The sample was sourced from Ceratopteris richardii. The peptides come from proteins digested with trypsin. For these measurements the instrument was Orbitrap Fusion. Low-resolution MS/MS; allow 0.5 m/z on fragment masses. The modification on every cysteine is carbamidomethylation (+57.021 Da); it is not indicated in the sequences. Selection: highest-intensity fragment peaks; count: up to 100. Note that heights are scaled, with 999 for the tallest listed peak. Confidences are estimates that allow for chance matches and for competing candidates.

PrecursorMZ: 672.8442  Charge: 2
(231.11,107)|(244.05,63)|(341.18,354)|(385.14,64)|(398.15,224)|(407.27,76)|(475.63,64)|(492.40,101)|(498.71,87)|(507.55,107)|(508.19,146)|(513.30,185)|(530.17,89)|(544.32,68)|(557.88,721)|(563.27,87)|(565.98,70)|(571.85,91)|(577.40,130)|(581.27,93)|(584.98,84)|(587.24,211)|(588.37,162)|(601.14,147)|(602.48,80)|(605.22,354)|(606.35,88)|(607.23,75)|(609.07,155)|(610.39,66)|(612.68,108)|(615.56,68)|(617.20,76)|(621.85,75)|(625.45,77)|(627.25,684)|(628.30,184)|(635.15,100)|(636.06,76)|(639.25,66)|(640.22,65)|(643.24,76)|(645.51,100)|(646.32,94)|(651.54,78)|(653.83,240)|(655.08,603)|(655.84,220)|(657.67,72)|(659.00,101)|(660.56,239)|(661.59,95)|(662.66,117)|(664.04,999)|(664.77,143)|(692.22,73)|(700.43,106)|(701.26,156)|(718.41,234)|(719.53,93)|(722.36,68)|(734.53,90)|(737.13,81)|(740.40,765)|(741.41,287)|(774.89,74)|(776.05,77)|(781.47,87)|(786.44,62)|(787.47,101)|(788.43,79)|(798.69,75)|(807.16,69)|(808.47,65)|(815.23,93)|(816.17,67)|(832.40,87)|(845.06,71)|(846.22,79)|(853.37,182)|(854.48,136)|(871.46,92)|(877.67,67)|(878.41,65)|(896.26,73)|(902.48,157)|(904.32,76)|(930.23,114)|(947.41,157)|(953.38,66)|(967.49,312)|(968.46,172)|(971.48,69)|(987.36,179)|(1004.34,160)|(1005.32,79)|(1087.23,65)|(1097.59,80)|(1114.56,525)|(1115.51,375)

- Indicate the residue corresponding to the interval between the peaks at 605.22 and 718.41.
  The gap amounts to 113.19; the matching residue is leucine or isoleucine (L/I) at residue mass 113.08.

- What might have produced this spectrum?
  DVEPGELLMVSR
Chance of being right: 0.98

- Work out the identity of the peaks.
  {"y2-H2O": 244.05, "y10^2": 565.98, "y5": 605.22, "y5 isotope": 606.35, "b6": 627.25, "b6 isotope": 628.30, "prec-H2O^2": 664.04, "y6-H2O": 700.43, "y6": 718.41, "y6 isotope": 719.53, "b7-H2O": 722.36, "b7": 740.40, "b7 isotope": 741.41, "b8": 853.37}

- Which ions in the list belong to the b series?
  b6, b7 and b8.

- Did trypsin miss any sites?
  No missed cleavages.

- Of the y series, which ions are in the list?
  y5, y6 and y10.

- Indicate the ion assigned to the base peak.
  The ion at m/z 664.04 is prec-H2O^2, corresponding to the whole peptide after loss of water.